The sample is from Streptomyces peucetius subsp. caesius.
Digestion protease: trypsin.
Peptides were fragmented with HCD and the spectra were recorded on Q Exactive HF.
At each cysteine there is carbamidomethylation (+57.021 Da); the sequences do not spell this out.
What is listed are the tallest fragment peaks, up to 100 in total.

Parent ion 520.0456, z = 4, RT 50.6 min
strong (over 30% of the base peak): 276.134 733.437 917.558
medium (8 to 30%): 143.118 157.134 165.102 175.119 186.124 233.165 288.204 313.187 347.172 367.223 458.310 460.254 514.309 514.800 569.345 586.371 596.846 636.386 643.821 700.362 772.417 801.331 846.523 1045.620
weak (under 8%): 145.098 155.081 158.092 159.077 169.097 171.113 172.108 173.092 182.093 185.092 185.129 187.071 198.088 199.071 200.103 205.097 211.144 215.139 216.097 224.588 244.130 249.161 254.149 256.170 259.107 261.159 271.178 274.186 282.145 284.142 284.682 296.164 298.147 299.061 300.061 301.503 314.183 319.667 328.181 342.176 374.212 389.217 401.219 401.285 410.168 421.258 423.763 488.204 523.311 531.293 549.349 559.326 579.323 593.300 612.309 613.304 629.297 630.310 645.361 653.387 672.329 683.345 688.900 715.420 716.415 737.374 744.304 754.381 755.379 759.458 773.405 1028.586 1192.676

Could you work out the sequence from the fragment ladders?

Given a precursor m/z of 520.0456 and a charge of 4+, the neutral mass equals 2076.153 Da.

Reading the y ions from the C-terminus, with water plus a proton (19.018) as the start:
y1 175.119: +156.101 = R
y2 274.186: +99.067 = V
y3 421.258: +147.072 = F
y4 549.349: +128.091 = K
y5 636.386: +87.037 = S
y6 733.437: +97.051 = P
y7 846.523: +113.086 = L/I
y8 917.558: +71.035 = A
y9 1045.620: +128.062 = Q
y10 1192.676: +147.056 = F
Difference between MH+ and the last y ion: 884.48 = a gap (residues unknown)

Reading the b ions from the N-terminus, with a proton (1.007) as the start:
b2 186.124: +185.117 = perhaps G + K (order unknown)
b3 314.183: +128.059 = Q
b4 401.219: +87.036 = S
b6 630.310: +229.091 = perhaps Q + T (order unknown)

Given the precursor mass, the b ion at 630.310 and the y ion at 1192.676 break bonds that are 255.18 apart: perhaps R + V (order unknown)

Putting the steps together: <185.117>QS<229.091><255.18>FQALPSKFVR. This is not a full sequence. L = Leu or Ile.

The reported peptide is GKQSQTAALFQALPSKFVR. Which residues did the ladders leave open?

Gap 185.117 -> GK (185.116)
Gap 229.091 -> QT (229.106)
Gap 255.18 -> AAL (255.158)
Peptide mass: 2076.148 Da (calculated).

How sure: confident
Peaks accounted for: y6 (733.437) | y8 (917.558) | int FQ (276.134) | y1 (175.119) | y6^2 (367.223) | int FQA (347.172) | y7 (846.523) | y9-NH3^2 (514.800) | y10^2 (596.846) | int AL-CO (157.134) | int QAL (313.187) | b2 (186.124) | y9 (1045.620) | y5 (636.386) | int ALFQ (460.254) | int LF-CO (233.165) | y9-H2O^2 (514.309) | int AL (185.129) | y6-NH3 (716.415) | int TA-CO (145.098) | y3 (421.258) | y12^2 (688.900) | int TA (173.092) | y9^2 (523.311) | int QA (200.103) | b6 (630.310) | y1-NH3 (158.092) | b3 (314.183) | b8-NH3 (755.379) | b6-H2O (612.309) | int LFQ (389.217) | y7^2 (423.763) | y11^2 (653.387) | b8-H2O (754.381) | y4 (549.349) | b2-NH3 (169.097) | int TA-H2O (155.081) | int TAA (244.130) | int LF (261.159) | int PS (185.092) | b7-H2O (683.345) | y2 (274.186) | int QS-H2O (198.088) | b7-H2O^2 (342.176) | int QS (216.097) | b4 (401.219) | y10 (1192.676) | b6-NH3 (613.304) | int PSKFV (559.326) | int QA-CO (172.108) | y6-H2O (715.420) | y9-NH3 (1028.586) | int LP (211.144)